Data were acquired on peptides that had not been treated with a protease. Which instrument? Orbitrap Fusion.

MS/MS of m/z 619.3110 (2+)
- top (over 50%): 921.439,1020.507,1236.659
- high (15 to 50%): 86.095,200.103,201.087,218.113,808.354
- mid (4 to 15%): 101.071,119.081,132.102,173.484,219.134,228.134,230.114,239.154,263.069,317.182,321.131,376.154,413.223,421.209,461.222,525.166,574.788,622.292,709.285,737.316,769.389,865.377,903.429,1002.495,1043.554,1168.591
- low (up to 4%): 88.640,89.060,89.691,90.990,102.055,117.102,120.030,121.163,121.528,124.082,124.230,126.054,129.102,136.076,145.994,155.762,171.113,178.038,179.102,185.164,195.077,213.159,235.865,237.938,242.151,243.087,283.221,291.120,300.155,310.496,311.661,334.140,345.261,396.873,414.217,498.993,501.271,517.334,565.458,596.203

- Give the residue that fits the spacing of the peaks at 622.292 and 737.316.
  The gap comes to 115.024. The residue that fits is aspartate (D), residue mass 115.027.

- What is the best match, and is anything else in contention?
  VLM[+15.9949]DFDALVQA 0.99

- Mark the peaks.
  y2: 218.113
y3: 317.182
b2: 213.159
b5: 622.292
b6: 737.316
b7: 808.354
b8: 921.439
b9: 1020.507
y2-H2O: 200.103
y2-NH3: 201.087
y3-NH3: 300.155
b8-H2O: 903.429
b9-H2O: 1002.495
a2: 185.164
internal-VQ: 228.134
internal-M[+15.9949]D: 263.069
internal-FDA: 334.140
internal-LM[+15.9949]D: 376.154
internal-M[+15.9949]DFD: 525.166
immonium L/I: 86.095
immonium Q: 101.071

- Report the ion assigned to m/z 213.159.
  m/z 213.159: b2, the first 2 residues (VL), charge 1+.

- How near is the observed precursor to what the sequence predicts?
  With a calculated m/z of 619.3103, the error comes to +1.1 ppm.